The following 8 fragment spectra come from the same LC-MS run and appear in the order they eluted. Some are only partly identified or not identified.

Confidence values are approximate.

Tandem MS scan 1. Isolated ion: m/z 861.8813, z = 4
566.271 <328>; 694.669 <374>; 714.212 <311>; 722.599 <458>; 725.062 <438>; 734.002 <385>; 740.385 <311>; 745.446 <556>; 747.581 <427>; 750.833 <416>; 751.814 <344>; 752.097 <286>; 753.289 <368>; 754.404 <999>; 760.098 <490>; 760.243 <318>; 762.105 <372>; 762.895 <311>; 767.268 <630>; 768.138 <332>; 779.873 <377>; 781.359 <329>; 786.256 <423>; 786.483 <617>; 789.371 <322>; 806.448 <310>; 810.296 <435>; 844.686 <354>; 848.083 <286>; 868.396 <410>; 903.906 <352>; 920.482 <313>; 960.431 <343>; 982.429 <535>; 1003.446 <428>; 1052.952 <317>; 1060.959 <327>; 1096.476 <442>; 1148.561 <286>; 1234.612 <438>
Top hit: GGGSGIHTNSNNNNNSNNNNNNSNNN(deam)SNTDKIK
Confidence in the match: doubtful, 30%
Close rivals: GGGSGIHTNSNNNNNSNNNNNNSNNNSN(deam)TDKIK (doubtful, 25%); GGGSGIHTNSNNNNNSNNNNNNSN(deam)NNSNTDKIK (doubtful, 10%); GGGSGIHTNSNNNNNSNNNNNNSNN(deam)NSNTDKIK (doubtful, 5%)
Annotation (top candidate):
b7 566.271
b9 781.359
y14++ 789.371
b10 868.396
y8 920.482
y17++ 960.431
b11 982.429
y19++ 1060.959
b12 1096.476
y10 1148.561

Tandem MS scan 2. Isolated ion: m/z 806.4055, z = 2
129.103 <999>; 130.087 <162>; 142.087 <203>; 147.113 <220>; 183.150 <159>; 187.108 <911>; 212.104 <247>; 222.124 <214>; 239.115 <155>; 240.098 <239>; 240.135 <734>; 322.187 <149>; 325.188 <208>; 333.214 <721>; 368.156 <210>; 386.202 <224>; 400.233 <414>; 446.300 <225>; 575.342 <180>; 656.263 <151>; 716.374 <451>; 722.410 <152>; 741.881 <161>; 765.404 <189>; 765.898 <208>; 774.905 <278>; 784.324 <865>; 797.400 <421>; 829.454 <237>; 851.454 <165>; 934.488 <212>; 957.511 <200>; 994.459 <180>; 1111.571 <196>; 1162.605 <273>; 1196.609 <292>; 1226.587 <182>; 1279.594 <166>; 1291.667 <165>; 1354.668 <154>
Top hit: EKQDLM(ox)EFEIK(cm)K
Confidence in the match: leaning, 75%
Annotation:
y1-H2O 129.103
y1-NH3 130.087
y1 147.113
b2-H2O 240.135
y2 333.214
b3 386.202
y3 446.300
y4 575.342
y5 722.410
y11++ 741.881
precursor-H2O++ 797.400
y6 851.454
y7-CH4SO 934.488
y8 1111.571
y9-CH4SO 1162.605
b10 1279.594
y10 1354.668

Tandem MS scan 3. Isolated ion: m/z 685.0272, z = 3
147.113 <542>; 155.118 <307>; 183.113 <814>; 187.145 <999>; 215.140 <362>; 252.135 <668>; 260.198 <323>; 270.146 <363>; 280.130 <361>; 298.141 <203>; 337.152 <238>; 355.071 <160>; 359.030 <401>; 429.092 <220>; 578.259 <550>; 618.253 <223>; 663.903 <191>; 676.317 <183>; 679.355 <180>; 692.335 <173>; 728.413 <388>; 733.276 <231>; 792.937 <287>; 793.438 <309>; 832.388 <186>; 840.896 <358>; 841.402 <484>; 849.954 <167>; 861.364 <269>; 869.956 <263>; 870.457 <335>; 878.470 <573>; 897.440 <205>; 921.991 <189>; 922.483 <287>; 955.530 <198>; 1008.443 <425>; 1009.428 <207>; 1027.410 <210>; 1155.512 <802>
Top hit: D(-h2o)LSGNEESKRPENLEILK
Confidence in the match: fairly confident, 85%
Molecular formula: C87H145N25O32
Theoretical neutral mass: 2052.0487 Da
Intensity explained: 56%
Bonds covered: 8 of 17
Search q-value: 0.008
Protein: PH domain-containing protein DDB_G0275795 (DDB_G0275795, Q1ZXL0)
Location: 46-63
Species: Dictyostelium discoideum
Annotation:
y1 147.113
a2 183.113
y3++ 187.145
y2 260.198
a3 270.146
b3-H2O 280.130
b3 298.141
b4-H2O 337.152
precursor-NH3+++ 679.355
y12++ 728.413
y13++ 792.937
y13++ iso1 793.438
b15-NH3++ 832.388
b15++ 840.896
b15++ iso1 841.402
y14++ 849.954
y15-NH3++ 869.956
y15-NH3++ iso1 870.457
y15++ 878.470
b16++ 897.440
y16++ 921.991

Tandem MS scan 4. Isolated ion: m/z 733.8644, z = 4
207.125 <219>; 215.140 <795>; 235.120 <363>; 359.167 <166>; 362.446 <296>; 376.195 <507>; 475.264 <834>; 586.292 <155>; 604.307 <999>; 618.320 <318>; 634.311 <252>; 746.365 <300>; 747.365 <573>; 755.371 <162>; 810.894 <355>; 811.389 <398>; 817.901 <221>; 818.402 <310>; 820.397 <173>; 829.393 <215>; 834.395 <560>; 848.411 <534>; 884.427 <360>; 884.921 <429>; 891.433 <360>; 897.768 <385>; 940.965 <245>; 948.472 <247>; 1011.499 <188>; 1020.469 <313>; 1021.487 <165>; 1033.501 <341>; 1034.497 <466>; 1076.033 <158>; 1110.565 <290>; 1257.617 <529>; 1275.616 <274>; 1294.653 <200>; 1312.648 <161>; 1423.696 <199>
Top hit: ELESSRPVETFPHEFLWTE(me)EVNSR
Confidence in the match: doubtful, 35%
Annotation:
int PH-CO 207.125
a2 215.140
int PH 235.120
y3-NH3 359.167
y3 376.195
y4 475.264
y5-H2O 586.292
y5 604.307
b13-H2O++ 746.365
y6 747.365
b13++ 755.371
b14-H2O++ 810.894
b14-NH3++ 811.389
y13-H2O++ 820.397
y13++ 829.393
y7 848.411
b15-H2O++ 884.427
b15-NH3++ 884.921
b16-H2O++ 940.965
y8 1034.497
b11-H2O 1257.617
b11 1275.616
y10 1294.653
y11 1423.696

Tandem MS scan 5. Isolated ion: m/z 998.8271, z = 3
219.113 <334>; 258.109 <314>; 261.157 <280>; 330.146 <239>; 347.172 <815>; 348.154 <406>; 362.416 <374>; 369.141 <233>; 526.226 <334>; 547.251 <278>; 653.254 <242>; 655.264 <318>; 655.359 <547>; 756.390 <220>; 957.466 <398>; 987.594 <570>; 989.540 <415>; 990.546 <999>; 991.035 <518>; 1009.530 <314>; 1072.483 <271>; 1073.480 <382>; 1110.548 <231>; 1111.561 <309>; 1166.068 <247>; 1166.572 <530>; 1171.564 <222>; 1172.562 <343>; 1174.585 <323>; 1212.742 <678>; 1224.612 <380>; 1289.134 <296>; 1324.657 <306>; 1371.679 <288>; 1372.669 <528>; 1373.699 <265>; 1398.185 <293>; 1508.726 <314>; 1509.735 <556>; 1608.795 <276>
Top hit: AQFAEVQEQLNQVHSLVDSN(-nh3)TPSDLNK
Confidence in the match: doubtful, 35%
Annotation:
y2 261.157
b3-NH3 330.146
b3 347.172
b5 547.251
y7-H2O 756.390
y10 1073.480
y21-H2O++ 1166.068
y21-NH3++ 1166.572
y11 1172.562
y22++ 1224.612
y23++ 1289.134
y24++ 1324.657
y13 1372.669
y25++ 1398.185
y14 1509.735
y15 1608.795

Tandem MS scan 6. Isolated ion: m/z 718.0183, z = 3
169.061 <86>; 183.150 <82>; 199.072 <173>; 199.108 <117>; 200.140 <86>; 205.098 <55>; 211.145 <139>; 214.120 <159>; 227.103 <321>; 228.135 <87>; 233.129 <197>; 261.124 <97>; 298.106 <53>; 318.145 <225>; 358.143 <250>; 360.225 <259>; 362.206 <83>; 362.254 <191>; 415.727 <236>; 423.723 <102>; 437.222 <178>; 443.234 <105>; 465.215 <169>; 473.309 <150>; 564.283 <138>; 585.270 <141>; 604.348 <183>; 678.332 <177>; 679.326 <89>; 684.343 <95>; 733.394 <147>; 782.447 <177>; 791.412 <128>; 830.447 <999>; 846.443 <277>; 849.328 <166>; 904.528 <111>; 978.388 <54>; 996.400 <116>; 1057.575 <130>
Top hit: unknown

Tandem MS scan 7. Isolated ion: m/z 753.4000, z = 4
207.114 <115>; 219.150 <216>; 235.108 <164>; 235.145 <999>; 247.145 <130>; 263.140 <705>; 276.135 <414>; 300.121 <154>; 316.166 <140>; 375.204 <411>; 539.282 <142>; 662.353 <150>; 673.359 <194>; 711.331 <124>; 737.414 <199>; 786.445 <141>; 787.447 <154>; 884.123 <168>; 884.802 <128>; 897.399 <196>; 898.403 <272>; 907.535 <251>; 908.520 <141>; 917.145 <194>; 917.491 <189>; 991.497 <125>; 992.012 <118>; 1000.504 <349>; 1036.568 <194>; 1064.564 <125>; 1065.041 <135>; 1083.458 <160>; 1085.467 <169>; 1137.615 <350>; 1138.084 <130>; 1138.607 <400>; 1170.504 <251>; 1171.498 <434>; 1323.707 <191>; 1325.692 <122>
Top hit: VYVFQVFKPSDLTYWTEGLK(cm)EFKK
Confidence in the match: doubtful, 20%
Close rivals: VYVFQVFKPSDLTYWTEGLKEFK(cm)K (doubtful, 20%)
Annotation (top candidate):
int VF-CO 219.150
a2 235.145
int VF 247.145
b2 263.140
int FQ 276.135
int PSD 300.121
int VFQ 375.204
y10++ 662.353
y5 737.414
y7 907.535
y16-H2O++ 991.497
y16++ 1000.504
y8 1036.568
y17++ 1064.564
y9 1137.615
y18++ 1138.084
y10 1323.707

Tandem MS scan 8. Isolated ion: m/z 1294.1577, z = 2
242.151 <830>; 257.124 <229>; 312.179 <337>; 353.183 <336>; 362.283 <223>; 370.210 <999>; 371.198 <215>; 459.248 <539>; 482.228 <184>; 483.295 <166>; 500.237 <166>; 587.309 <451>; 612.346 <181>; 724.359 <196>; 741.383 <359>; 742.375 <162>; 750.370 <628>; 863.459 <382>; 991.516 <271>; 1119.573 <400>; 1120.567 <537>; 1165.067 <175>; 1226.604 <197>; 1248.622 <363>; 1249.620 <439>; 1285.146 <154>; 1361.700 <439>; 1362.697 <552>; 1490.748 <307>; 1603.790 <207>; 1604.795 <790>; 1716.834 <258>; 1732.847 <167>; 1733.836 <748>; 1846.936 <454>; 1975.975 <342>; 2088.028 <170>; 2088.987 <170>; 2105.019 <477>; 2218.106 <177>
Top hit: IQQIEELENQ(deam)LEQQLYQFHR
Confidence in the match: fairly confident, 90%
Molecular formula: C114H175N31O38
Theoretical neutral mass: 2586.2714 Da
Intensity explained: 91%
Bonds covered: 17 of 19
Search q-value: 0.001
Protein: PH domain-containing protein DDB_G0275795 (DDB_G0275795, Q1ZXL0)
Location: 710-729
Species: Dictyostelium discoideum
Annotation:
b2 242.151
int QQ 257.124
y2 312.179
b3-NH3 353.183
b3 370.210
int QIE 371.198
y3 459.248
b4 483.295
int QIEE 500.237
y4 587.309
b5 612.346
b6-NH3 724.359
b6 741.383
y5 750.370
y6 863.459
y7 991.516
y8 1119.573
y8 iso1 1120.567
y18-NH3++ 1165.067
b10 1226.604
y9 1248.622
y9 iso1 1249.620
precursor-H2O++ 1285.146
y10 1361.700
y10 iso1 1362.697
y11 1490.748
y12 1604.795
y13-NH3 1716.834
y13 1733.836
y14 1846.936
y15 1975.975
y16 2105.019
y17 2218.106

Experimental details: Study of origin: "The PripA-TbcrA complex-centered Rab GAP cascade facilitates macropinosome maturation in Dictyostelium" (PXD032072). Origin (species): Dictyostelium discoideum. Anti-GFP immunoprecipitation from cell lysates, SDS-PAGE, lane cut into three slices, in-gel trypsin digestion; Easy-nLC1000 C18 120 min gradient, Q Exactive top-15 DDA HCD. The digestion used trypsin. MS2 spectra: HCD, acquired on Q Exactive.